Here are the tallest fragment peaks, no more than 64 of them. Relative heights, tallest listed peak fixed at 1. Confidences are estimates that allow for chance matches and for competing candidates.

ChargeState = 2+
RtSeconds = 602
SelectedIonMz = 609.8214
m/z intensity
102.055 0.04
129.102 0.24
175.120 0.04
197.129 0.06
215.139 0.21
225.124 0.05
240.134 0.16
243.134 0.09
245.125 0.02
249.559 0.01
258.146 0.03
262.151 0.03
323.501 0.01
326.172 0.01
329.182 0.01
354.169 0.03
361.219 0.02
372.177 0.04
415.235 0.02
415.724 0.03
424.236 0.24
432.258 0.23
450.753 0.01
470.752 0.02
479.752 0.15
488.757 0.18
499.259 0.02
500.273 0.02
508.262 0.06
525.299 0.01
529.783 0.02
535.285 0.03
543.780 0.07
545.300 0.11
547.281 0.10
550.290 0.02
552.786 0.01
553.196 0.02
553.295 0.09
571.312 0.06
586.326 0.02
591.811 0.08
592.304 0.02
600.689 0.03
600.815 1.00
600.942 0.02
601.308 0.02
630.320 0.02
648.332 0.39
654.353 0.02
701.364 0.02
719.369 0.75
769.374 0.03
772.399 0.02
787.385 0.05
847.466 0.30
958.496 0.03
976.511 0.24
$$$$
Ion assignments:
| m/z | ion |
|---|---|
| 175.120 | y1 |
| 262.151 | y2 |
| 361.219 | y3 |
| 432.258 | y4 |
| 547.281 | y5 |
| 648.332 | y6 |
| 719.369 | y7 |
| 847.466 | y8 |
| 424.236 | y8^2+ |
| 976.511 | y9 |
| 488.757 | y9^2+ |
| 545.300 | y10^2+ |
| 243.134 | b2 |
| 372.177 | b3 |
| 500.273 | b4 |
| 571.312 | b5 |
| 787.385 | b7 |
| 245.125 | y2-NH3 |
| 415.235 | y4-NH3 |
| 630.320 | y6-H2O |
| 701.364 | y7-H2O |
| 415.724 | y8-NH3^2+ |
| 958.496 | y9-H2O |
| 479.752 | y9-H2O^2+ |
| 225.124 | b2-H2O |
| 354.169 | b3-H2O |
| 553.295 | b5-H2O |
| 654.353 | b6-H2O |
| 769.374 | b7-H2O |
| 102.055 | a1 |
| 215.139 | a2 |
| 600.815 | parent-H2O^2+ |
| 601.308 | parent-NH3^2+ |
| 240.134 | internal-EK-H2O |
| 258.146 | internal-EK |
| 329.182 | internal-EKA |
Putative peptide: ELEKATDAVSR
ID confidence: 0.99
Mods: none
Monoisotopic mass: 1217.6252 Da
Share of listed intensity explained: 86%
Measured neutral mass: 1217.628 Da
Residues whose order the peaks leave open: none

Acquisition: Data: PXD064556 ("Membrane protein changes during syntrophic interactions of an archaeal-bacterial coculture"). Species in the dataset: Nitratidesulfovibrio vulgaris str. Hildenborough and Methanococcus maripaludis S2. Experimental condition: treatment: monoculture; material: whole cells; medium: CCMA medium, anaerobic, 37 °C; time: stationary phase. The protease used was trypsin. Precursors were fragmented using HCD; instrument: Orbitrap Exploris 480.